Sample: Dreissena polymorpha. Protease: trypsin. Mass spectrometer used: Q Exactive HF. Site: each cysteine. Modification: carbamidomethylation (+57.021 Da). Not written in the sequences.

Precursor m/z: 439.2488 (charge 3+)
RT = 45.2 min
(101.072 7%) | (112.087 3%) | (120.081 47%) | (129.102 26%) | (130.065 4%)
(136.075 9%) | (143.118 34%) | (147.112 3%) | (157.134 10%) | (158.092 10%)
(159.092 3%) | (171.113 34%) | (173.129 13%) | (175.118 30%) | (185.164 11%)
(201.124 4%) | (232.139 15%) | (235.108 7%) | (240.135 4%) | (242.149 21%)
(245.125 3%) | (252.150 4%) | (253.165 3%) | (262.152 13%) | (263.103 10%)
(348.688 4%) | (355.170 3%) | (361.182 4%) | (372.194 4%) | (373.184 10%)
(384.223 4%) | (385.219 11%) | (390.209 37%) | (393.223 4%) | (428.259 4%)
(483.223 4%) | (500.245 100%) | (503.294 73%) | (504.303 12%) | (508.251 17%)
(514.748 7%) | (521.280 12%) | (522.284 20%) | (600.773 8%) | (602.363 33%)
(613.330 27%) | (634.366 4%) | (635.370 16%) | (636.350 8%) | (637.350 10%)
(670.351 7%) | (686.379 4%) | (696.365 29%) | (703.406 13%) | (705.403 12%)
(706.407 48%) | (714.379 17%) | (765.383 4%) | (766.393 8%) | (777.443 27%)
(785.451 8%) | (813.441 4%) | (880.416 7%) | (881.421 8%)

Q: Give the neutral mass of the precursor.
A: Applying (m/z − 1.00728) × 3 yields 1314.725 Da.

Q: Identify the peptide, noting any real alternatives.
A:
1. RIDDITVIQSR, very high

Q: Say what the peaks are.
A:
175.118 y1
262.152 y2
390.209 y3
503.294 y4
252.150 y4^2
602.363 y5
703.406 y6
385.219 b3
500.245 b4
613.330 b5
714.379 b6
813.441 b7
158.092 y1-17
245.125 y2-17
372.194 y3-18
373.184 y3-17
686.379 y6-17
253.165 b2-17
483.223 b4-17
696.365 b6-18
348.688 b6-18^2
785.451 a7
173.129 internal-TV-28
201.124 internal-TV
242.149 internal-IQ
101.072 imm(Q)
112.087 imm(R-17)

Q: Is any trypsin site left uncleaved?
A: 1, namely after R1.

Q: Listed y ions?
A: y1, y2, y3, y4, y5 and y6.

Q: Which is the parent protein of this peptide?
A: C-type lectin domain-containing protein (DPMN_100969, A0A9D4R7X0), residues 282 to 292; number of other genes with the same peptide: 1.

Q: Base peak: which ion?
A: The peak at m/z 500.245 is the ion b4, which here means the first 4 residues (RIDD), charge 1+.